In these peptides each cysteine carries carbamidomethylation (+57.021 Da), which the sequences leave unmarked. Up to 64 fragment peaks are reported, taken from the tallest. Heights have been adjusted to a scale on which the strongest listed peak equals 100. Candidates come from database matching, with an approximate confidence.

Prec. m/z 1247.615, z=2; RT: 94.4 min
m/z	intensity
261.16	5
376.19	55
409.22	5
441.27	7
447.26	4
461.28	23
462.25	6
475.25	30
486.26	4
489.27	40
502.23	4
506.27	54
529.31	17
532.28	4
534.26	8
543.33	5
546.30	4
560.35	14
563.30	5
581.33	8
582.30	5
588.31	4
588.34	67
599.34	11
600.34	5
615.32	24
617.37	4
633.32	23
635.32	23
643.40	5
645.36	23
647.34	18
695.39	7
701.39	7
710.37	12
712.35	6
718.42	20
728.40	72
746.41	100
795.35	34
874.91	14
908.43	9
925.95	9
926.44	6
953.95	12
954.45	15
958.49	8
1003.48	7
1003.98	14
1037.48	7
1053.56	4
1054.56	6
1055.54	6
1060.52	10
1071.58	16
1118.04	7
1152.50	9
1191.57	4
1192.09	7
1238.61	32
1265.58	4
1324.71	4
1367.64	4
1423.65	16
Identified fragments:
409.22  y3 +YAR
506.27  y4 +P
635.32  y5 +E
795.35  y6 +C
1037.48  y8 +E(+14.02)V
1152.50  y9 +D
1265.58  y10 +L
1423.65  y12 +GT
874.91  y15^2 +PDL
953.95  y17^2 +GT
1003.48  y18^2 +V
261.16  b2 +IF
376.19  b3 +D
489.27  b4 +I
588.34  b5 +V
645.36  b6 +G
746.41  b7 +T
958.49  b9 +PD
1071.58  b10 +L
728.40  b7-H2O
1053.56  b10-H2O
1324.71  b13-H2O
461.28  a4
560.35  a5
718.42  a7
1238.61  p-H2O^2
475.25  int(FDIV)
954.45  y17^2 M+1
1003.98  y18^2 M+1
Candidate peptides: {"IFDIVGTPDLGTLDE(+14.02)VCEPYAR": 0.45}
Observed mass: 2493.215 Da

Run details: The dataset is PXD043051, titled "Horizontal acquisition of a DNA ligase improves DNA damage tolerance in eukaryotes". Sample organism: Adineta vaga. The sample: material: whole animal soluble protein extract. Proteins were subjected to digestion with trypsin. The measurements were made on timsTOF Pro.